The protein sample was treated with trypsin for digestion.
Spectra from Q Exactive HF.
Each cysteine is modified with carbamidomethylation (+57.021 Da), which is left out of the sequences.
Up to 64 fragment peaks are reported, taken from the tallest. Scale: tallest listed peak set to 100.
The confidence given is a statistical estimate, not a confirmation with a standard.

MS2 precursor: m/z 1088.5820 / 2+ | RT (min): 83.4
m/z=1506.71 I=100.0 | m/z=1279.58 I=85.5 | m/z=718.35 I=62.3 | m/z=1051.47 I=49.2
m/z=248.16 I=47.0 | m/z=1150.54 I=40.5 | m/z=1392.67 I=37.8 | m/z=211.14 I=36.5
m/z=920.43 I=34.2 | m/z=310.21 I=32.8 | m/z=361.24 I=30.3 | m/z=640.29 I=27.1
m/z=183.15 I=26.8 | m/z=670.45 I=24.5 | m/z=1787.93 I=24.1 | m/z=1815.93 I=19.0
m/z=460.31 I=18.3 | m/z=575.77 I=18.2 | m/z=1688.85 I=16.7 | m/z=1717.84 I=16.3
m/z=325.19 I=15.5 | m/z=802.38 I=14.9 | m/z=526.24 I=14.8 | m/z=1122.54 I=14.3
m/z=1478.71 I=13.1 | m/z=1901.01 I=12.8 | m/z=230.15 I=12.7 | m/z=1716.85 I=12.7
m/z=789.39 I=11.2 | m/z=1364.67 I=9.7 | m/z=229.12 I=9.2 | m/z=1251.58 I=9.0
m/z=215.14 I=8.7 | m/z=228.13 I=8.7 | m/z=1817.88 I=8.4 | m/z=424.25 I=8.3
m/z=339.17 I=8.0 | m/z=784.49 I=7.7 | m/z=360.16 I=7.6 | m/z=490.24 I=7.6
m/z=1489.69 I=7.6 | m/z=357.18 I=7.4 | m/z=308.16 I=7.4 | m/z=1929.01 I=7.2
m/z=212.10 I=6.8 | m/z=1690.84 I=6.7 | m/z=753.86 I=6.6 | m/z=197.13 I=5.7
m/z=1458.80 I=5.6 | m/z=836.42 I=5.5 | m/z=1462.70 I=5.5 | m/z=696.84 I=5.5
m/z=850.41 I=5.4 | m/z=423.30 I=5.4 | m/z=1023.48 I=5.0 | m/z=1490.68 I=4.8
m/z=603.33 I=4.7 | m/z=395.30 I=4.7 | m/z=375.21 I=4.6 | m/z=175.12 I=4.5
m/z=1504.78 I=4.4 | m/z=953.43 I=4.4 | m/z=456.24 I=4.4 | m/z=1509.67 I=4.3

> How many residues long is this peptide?
19 residues in total.

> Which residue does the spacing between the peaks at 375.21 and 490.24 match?
The gap equals 115.03 and corresponds to aspartate (D), which has a residue mass of 115.03.

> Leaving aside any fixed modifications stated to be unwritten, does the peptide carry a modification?
No reportable modification.

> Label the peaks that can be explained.
int. PL-CO (183.15) | int. IT-H2O (197.13) | int. PL (211.14) | int. NP (212.10) | int. IT (215.14) | int. IN (228.13) | int. DL (229.12) | y2-H2O (230.15) | y2 (248.16) | int. PLV (310.21) | int. INP (325.19) | int. EIN-H2O (339.17) | int. EIN (357.18) | int. MVE (360.16) | y3 (361.24) | b3 (375.21) | int. PLVI (423.30) | int. NPLV (424.25) | int. VEIN (456.24) | y4 (460.31) | b4 (490.24) | b9++ (526.24) | b10++ (575.77) | b11++ (640.29) | y6 (670.45) | b12++ (696.84) | b6 (718.35) | b13++ (753.86) | y7 (784.49) | b7 (789.39) | b14++ (802.38) | b15-NH3++ (850.41) | b8 (920.43) | a9 (1023.48) | b9 (1051.47) | a10 (1122.54) | b10 (1150.54) | a11 (1251.58) | b11 (1279.58) | a12 (1364.67) | b12 (1392.67) | y13 (1458.80) | a13 (1478.71) | b13-NH3 (1489.69) | b13 (1506.71) | a15 (1688.85) | b15 (1716.85) | a17 (1901.01) | b17 (1929.01)

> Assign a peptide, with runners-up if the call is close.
{"AFRDLDAMMVEINPLVITK": "99%"}

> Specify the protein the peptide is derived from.
Succinate--CoA ligase [ADP-forming] subunit beta (sucC, A0A1I7NRW1, Hyphomicrobium facile), residues 186 to 204; the same sequence is also encoded elsewhere (other genes: 1).

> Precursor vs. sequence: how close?
+2.9 ppm, based on a calculated m/z of 1088.5789.

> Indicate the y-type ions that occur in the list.
y2, y3, y4, y6, y7 and y13.

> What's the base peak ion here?
That's b13 at m/z 1506.71, in other words the first 13 residues (AFRDLDAMMVEIN), charge 1+.